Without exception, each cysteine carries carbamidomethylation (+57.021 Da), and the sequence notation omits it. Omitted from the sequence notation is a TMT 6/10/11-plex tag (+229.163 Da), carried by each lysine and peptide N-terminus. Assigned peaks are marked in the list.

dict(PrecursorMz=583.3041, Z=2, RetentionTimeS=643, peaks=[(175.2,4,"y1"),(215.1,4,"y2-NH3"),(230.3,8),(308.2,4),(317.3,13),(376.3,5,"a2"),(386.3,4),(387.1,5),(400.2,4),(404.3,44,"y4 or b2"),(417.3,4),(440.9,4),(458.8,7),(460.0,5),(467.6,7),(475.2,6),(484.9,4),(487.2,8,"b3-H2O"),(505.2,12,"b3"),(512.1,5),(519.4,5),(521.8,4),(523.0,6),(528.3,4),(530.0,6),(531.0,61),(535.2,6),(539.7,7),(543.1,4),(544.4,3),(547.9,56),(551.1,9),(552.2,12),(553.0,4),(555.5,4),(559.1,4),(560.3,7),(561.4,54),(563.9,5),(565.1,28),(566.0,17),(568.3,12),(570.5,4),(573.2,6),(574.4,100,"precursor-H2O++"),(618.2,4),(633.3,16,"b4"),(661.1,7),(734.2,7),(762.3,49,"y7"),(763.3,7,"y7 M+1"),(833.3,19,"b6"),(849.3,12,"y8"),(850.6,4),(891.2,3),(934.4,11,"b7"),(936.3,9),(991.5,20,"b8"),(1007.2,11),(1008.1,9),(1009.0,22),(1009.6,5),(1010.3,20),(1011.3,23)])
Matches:
* SSTQEATGR (0.99)
PTMs: only the fixed ones | Formula: C43[13C]4H81N14[15N]O19 | Calculated monoisotopic mass: 1164.5938 Da | Precursor mass error: -0.1 ppm | Explained intensity: 37% | Bonds covered: 7 of 8 | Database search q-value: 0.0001 | Species: Mus musculus | Observed mass: 1164.594 Da | Residues whose order the peaks leave open: E5-A6

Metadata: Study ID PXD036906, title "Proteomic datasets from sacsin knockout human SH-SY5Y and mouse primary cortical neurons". The sample analysed here came from Mus musculus. The enzyme used for digestion was trypsin. Fragmentation = CID. Expect fragment mass errors of up to 0.5 m/z.